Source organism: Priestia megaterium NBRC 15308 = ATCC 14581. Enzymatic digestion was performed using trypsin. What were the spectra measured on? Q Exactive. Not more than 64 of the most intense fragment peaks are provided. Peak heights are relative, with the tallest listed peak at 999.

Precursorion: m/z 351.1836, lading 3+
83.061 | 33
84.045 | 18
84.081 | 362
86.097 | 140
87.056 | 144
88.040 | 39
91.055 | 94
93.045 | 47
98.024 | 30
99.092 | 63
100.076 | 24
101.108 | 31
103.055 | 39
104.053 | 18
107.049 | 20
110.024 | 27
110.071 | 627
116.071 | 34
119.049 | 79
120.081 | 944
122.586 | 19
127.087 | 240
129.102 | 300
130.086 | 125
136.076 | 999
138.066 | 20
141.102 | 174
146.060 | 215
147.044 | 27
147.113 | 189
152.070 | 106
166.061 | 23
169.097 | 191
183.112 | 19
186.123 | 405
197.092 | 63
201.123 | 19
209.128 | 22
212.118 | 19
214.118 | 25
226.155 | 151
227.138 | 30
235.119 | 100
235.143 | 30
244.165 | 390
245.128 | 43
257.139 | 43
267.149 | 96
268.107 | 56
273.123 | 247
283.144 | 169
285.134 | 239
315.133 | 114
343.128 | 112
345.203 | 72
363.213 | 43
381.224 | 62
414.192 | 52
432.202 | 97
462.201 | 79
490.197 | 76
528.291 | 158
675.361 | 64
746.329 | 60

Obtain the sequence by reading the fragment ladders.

The precursor at m/z 351.1836 with charge 3+ has a neutral mass of 1050.529 Da.

Here is the y series, read from the C-terminus and starting from water plus a proton (19.018):
y1 147.113: +128.095 = K
y2 244.165: +97.052 = P
y3 381.224: +137.059 = H
y4 528.291: +147.067 = F
y5 675.361: +147.070 = F
Beyond the last y ion, up to the whole peptide (MH+): 376.18 = a gap, not read here

Result: [376.18 Da]FFHPK, incomplete where a mass is shown.

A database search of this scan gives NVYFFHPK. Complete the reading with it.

376.18 Da is NVY, whose residues add up to 376.175.
The whole peptide comes to 1050.529 Da, against 1050.529 measured.

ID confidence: very strong
Fragment ions: 84.08 [imm K-NH3] | 87.06 [a1] | 101.11 [imm K] | 110.07 [imm H] | 120.08 [imm F] | 122.59 [y2++] | 129.10 [y1-H2O] | 130.09 [y1-NH3] | 136.08 [imm Y] | 147.11 [y1] | 186.12 [a2] | 197.09 [b2-NH3] | 214.12 [b2] | 226.16 [y2-H2O] | 227.14 [y2-NH3] | 235.12 [internal-HP] | 244.17 [y2] | 257.14 [internal-FH-CO] | 285.13 [internal-FH] | 363.21 [y3-H2O] | 381.22 [y3] | 432.20 [internal-FFH] | 528.29 [y4] | 675.36 [y5]